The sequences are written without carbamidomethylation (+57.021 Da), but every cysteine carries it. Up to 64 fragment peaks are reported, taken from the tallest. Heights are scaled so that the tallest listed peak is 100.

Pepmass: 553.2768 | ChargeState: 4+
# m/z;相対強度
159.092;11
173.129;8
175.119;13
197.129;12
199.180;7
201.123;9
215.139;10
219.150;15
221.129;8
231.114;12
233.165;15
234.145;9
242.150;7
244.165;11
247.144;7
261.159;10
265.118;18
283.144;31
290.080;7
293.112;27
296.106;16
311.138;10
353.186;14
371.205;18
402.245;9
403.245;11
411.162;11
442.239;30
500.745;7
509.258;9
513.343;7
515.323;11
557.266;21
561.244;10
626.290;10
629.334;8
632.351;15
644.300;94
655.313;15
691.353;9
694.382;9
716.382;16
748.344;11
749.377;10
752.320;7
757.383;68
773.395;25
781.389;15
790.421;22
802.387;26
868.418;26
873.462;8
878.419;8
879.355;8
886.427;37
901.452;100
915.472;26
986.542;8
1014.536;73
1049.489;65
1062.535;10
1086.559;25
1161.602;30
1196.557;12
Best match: VFRPESGQLFYEISDAHSK
Confidence: near certain
PTMs: none
Molecular formula: C100H148N26O31
Precursor mass error: -1.0 ppm
Bond coverage: 14 of 18
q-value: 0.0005
Organism: Nematostella vectensis
Observed mass: 2209.078 Da
Residues whose order the peaks leave open: V1-F2, P4-E5, S6-G7, S18-K19
Peaks accounted for: internal IS-CO 173.129 | internal IS 201.123 | a2 219.150 | internal LF-CO 233.165 | y2 234.145 | internal QL 242.150 | b2 247.144 | internal LF 261.159 | internal YE-CO 265.118 | internal FY-CO 283.144 | internal YE 293.112 | internal FY 311.138 | y3 371.205 | b3 403.245 | internal SDAH 411.162 | y4 442.239 | y5 557.266 | y6-H2O 626.290 | b5 629.334 | y6 644.300 | y7 757.383 | b7 773.395 | y8-H2O 868.418 | a8 873.462 | y8 886.427 | b8 901.452 | a9 986.542 | b9 1014.536 | y9 1049.489 | b10 1161.602 | y10 1196.557

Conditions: The sample analysed here came from Nematostella vectensis. Protein cleavage by trypsin. Measured on Q Exactive. Peaks come from MaxQuant's processed lists, in which most multiply charged fragments are given as 1+.